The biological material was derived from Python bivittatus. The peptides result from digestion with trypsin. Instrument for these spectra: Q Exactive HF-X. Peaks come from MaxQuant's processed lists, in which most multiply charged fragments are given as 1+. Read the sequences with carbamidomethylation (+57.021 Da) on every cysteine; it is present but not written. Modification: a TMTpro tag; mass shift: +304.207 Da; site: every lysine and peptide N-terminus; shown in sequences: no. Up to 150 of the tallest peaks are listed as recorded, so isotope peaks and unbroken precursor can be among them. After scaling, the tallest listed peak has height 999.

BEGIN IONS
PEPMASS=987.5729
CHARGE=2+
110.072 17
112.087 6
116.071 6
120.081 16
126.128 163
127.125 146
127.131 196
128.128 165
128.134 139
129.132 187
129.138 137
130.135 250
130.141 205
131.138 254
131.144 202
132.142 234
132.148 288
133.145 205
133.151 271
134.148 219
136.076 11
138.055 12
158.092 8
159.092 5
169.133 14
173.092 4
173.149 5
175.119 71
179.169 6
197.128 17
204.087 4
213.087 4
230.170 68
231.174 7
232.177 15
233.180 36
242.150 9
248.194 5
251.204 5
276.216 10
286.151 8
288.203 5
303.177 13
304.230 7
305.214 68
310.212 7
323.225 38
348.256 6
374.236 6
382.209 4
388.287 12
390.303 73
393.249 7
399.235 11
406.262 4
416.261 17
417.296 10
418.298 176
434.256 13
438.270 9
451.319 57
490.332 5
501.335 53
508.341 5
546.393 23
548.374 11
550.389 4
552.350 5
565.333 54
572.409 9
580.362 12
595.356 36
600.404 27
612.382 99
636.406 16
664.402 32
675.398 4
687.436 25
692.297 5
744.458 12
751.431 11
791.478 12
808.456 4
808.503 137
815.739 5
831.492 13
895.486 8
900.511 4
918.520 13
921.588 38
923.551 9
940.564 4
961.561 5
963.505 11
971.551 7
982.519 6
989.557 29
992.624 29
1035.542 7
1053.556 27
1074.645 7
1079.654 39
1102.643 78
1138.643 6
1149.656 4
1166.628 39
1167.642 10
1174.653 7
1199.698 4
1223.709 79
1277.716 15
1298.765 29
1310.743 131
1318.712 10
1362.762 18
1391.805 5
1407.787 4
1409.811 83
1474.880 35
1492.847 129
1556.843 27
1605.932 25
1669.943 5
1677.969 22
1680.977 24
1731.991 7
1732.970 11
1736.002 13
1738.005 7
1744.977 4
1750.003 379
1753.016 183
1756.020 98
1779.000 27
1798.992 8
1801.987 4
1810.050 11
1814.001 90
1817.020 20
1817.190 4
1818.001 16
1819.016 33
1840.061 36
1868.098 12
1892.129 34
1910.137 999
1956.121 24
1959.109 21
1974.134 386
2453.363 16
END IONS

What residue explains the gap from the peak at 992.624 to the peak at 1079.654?
A residue mass of 87.032, that of serine (S), matches the observed gap of 87.030.

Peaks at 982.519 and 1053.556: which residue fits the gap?
Gap: 71.037 | Match: alanine (A) | Residue mass: 71.037

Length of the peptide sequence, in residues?
16 residues in total.

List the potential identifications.
LM(+15.99)VSGSSALPVPVLQR
How sure: confident

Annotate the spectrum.
175.119: y(1) +R
303.177: y(2) +Q
416.261: y(3) +L
612.382: y(5) +PV
808.503: y(7) +PV
921.588: y(8) +L
992.624: y(9) +A
1079.654: y(10) +S
1223.709: y(12) +GS
1310.743: y(13) +S
1409.811: y(14) +V
1556.843: y(15) +M(+15.99)
418.298: b(1) +L
565.333: b(2) +M(+15.99)
664.402: b(3) +V
751.431: b(4) +S
808.456: b(5) +G
895.486: b(6) +S
982.519: b(7) +S
1053.556: b(8) +A
1362.762: b(11) +LPV
158.092: y(1)-NH3
286.151: y(2)-NH3
399.235: y(3)-NH3
595.356: y(5)-NH3
791.478: y(7)-NH3
1149.656: y(11)-NH3
1391.805: y(14)-H2O
1492.847: y(15)-CH4SO
501.335: b(2)-CH4SO
600.404: b(3)-CH4SO
687.436: b(4)-CH4SO
744.458: b(5)-CH4SO
831.492: b(6)-CH4SO
918.520: b(7)-CH4SO
989.557: b(8)-CH4SO
1035.542: b(8)-H2O
1102.643: b(9)-CH4SO
1199.698: b(10)-CH4SO
1298.765: b(11)-CH4SO
390.303: a(1)
636.406: a(3)
1974.134: p
310.212: internal-LPV
393.249: internal-PVPV
438.270: internal-PVLQ
112.087: imm. R-NH3
305.214: intact tag
126.128: reporter
127.125: reporter
127.131: reporter
128.128: reporter
128.134: reporter
129.132: reporter
129.138: reporter
130.135: reporter
130.141: reporter
131.138: reporter
131.144: reporter
132.142: reporter
132.148: reporter
133.145: reporter
133.151: reporter
134.148: reporter